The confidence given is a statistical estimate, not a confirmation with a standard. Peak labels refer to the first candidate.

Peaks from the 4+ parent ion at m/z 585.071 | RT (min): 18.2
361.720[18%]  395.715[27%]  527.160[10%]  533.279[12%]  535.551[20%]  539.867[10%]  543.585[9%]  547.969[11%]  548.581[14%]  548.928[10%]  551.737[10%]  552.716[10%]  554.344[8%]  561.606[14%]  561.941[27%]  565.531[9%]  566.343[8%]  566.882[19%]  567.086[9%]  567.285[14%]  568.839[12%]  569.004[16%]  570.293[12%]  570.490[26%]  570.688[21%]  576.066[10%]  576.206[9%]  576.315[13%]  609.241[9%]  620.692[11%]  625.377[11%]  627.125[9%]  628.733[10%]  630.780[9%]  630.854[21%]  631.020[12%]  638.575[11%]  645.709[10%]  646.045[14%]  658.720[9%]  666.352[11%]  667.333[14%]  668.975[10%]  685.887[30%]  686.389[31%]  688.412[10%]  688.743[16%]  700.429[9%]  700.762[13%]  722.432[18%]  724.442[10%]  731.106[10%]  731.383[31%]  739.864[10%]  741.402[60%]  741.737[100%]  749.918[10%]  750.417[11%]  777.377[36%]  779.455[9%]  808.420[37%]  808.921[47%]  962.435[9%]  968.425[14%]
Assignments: y5 = 554.344; y6 = 625.377; y7 = 722.432; y7 2+ = 361.720; y8 = 779.455; y14 2+ = 685.887; y15 2+ = 749.918; b14 2+ = 731.383; b16 2+ = 808.420; b20 3+ = 666.352; b22 3+ = 741.402; y14 2+ isotope = 686.389; b22 3+ isotope = 741.737; y15 2+ isotope = 750.417; b16 2+ isotope = 808.921
Putative peptide: RTGPPTTQQPRPSGPGPAGRPKP [probable, 90%]
Elemental formula: C100H165N35O30 | Monoisotopic mass: 2336.2462 Da | Bond coverage: 9 of 22 | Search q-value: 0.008 | From protein: Synapsin-1 (SYN1, P17600) | Protein positions: 612-634 | Neutral mass: 2336.255 Da | Order not fixed by the main ion series: R1-Q8, P10-G14, G19-R20, P21-K22

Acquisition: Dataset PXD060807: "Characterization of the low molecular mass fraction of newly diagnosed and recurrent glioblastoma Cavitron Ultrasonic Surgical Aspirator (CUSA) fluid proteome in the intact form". This sample is of Homo sapiens origin. Experimental condition: material: CUSA fluid from 5-ALA positive periphery; clinical group: recurrent glioblastoma; extract: <10 kDa filtrate, intact peptides (FASP); pooling: pooled across patients. Prep note: protease digestion skipped. The instrument in this experiment was LTQ Orbitrap Elite.